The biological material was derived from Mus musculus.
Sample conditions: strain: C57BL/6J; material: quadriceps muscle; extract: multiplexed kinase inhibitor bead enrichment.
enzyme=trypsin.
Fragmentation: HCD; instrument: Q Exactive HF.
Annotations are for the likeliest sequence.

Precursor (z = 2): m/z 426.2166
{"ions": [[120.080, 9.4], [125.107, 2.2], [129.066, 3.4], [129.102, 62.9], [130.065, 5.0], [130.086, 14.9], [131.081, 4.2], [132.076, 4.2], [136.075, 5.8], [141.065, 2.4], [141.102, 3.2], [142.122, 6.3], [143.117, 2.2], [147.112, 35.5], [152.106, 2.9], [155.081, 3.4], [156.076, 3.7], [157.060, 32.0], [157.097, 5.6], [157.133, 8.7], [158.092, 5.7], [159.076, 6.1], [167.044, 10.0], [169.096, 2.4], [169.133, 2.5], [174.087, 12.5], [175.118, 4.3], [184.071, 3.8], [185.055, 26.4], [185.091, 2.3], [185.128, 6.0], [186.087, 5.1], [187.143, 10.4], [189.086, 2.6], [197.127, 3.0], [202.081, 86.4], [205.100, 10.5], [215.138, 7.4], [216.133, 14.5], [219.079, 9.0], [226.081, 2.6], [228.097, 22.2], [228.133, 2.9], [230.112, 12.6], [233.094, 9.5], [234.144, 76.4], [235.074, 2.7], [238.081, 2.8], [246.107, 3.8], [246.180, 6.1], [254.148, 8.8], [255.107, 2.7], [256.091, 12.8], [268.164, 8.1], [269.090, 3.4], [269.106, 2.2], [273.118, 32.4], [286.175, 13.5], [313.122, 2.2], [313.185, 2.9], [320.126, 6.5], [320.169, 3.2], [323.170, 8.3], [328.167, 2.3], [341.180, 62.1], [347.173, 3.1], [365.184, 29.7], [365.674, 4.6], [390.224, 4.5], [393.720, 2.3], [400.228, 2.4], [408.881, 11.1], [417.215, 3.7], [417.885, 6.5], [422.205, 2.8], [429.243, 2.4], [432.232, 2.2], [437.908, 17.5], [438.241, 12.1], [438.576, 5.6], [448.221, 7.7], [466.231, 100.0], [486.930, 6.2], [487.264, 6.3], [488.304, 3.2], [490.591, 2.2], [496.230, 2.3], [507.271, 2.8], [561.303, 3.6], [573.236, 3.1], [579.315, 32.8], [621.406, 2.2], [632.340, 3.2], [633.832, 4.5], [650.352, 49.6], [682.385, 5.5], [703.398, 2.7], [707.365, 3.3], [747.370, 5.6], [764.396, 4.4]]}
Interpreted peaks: 129.102: y1-H2O, 130.086: y1-NH3, 147.112: y1, 157.133: int. AI-CO, 158.092: int. NA-CO, 174.087: a2, 184.071: b2-H2O, 185.055: b2-NH3, 185.128: int. AI, 186.087: int. NA, 187.143: int. IT-CO, 197.127: int. IT-H2O, 202.081: b2, 205.100: int. TM-CO, 215.138: int. IT, 216.133: y2-H2O, 219.079: int. MS, 233.094: int. TM, 234.144: y2, 255.107: b3-H2O, 256.091: b3-NH3, 268.164: int. AIT-H2O, 273.118: b3, 286.175: int. AIT, 320.126: int. TMS, 347.173: y3-H2O, 365.184: y3, 417.215: precursor-H2O++, 448.221: y4-H2O, 466.231: y4, 561.303: y5-H2O, 579.315: y5, 632.340: y6-H2O, 650.352: y6, 747.370: y7-NH3, 764.396: y7
Top candidate: SNAITMSK - 0.99
Theoretical neutral mass: 850.4219 Da; Bonds covered: 7 of 7; Organism: Mus musculus; Observed mass: 850.419 Da